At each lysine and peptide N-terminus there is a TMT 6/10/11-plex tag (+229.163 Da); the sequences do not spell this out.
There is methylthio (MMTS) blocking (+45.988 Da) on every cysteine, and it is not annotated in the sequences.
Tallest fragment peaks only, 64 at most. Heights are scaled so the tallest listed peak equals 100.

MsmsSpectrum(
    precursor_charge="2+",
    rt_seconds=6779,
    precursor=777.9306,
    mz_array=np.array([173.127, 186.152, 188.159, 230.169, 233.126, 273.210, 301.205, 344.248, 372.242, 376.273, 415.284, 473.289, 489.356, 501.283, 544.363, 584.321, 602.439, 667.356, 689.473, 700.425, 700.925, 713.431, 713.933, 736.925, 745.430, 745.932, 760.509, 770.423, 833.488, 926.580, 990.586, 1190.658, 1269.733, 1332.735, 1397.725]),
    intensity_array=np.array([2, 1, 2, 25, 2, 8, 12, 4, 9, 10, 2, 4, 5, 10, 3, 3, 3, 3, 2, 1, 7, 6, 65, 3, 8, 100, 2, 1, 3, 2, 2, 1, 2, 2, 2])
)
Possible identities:
1. AAEM[+15.9949]M[+15.9949]ASLLK, 99%
Modified residues: oxidation on M4 and oxidation on M5 | Formula: C61[13C]8H121N13[15N]2O20S2 | Calculated monoisotopic mass: 1553.8563 Da | Cleavages seen: 8 of 9 | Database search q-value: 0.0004 | Observed mass: 1553.847 Da
Fragment annotation: [(376.273, "y1"), (489.356, "y2"), (602.439, "y3"), (689.473, "y4"), (760.509, "y5"), (301.205, "b1"), (372.242, "b2"), (501.283, "b3"), (1190.658, "y9-CH4SO"), (584.321, "b4-CH4SO"), (273.210, "a1"), (344.248, "a2"), (473.289, "a3"), (745.932, "p-CH4SO(2+)"), (230.169, "whole tag")]

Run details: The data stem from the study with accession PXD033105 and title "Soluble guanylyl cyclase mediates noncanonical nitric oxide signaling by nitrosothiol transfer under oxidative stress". Organisms in this study: Mus musculus and Rattus norvegicus. The proteins were cleaved with trypsin. Instrument of acquisition: Q Exactive HF.